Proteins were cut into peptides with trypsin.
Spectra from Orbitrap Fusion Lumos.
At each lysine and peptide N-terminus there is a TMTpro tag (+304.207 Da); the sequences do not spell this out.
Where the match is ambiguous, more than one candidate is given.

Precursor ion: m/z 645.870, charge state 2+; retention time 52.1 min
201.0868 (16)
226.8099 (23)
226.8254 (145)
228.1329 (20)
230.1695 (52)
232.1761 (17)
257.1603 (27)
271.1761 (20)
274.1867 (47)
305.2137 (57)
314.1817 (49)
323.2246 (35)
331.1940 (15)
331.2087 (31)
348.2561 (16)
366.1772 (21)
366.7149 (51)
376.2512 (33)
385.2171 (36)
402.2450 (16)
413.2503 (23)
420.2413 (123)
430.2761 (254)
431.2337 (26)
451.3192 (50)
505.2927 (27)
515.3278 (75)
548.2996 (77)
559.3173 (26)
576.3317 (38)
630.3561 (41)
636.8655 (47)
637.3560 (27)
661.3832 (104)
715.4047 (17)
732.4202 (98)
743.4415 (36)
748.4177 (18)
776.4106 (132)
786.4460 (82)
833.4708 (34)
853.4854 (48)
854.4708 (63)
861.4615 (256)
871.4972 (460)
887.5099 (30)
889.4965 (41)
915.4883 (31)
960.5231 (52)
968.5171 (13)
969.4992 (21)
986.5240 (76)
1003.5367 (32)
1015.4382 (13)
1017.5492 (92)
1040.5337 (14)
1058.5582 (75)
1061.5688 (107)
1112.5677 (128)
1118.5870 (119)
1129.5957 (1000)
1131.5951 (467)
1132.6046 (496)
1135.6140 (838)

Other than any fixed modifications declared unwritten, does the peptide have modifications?
No.

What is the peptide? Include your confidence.
DQLAEVGVR
Probability: 99%

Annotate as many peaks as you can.
- y(2), 274.1867
- y(3), 331.2087
- y(4), 430.2761
- y(5), 559.3173
- y(6), 630.3561
- y(7), 743.4415
- y(8), 871.4972
- b(1), 420.2413
- b(2), 548.2996
- b(3), 661.3832
- b(4), 732.4202
- b(5), 861.4615
- b(6), 960.5231
- b(7), 1017.5492
- y(2)-NH3, 257.1603
- y(3)-NH3, 314.1817
- y(4)-NH3, 413.2503
- y(8)-H2O, 853.4854
- y(8)-NH3, 854.4708
- a(5), 833.4708
- precursor-H2O++, 636.8655
- precursor-NH3++, 637.3560
- intact tag, 305.2137

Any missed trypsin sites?
It has none.

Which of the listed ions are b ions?
b1, b2, b3, b4, b5, b6 and b7.